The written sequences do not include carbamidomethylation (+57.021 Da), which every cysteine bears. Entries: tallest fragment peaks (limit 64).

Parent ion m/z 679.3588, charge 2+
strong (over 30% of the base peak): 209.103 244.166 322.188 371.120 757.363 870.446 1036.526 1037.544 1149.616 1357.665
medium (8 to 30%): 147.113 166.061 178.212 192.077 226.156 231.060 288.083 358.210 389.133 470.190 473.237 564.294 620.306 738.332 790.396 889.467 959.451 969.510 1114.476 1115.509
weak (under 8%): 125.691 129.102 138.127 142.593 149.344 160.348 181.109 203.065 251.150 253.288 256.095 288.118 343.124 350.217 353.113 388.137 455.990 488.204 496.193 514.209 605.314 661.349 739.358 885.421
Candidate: AHLFVETAENVK (high)
Formula: C61H96N16O19 | Theoretical neutral mass: 1356.7038 Da | Bond coverage: 6 of 11 | Order taken from the database: A1-H2, T7-V11
Fragment assignments:
y1-H2O	129.102
y1	147.113
a2	181.109
b2	209.103
b3	322.188
y6	661.349
y7	790.396
y8	889.467
y9	1036.526
y10	1149.616

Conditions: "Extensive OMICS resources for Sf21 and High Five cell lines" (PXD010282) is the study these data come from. Species in the dataset: Spodoptera frugiperda and Trichoplusia ni. Proteins were subjected to digestion with trypsin. Processing: isotope clusters collapsed and converted to charge 1; other peaks left as measured.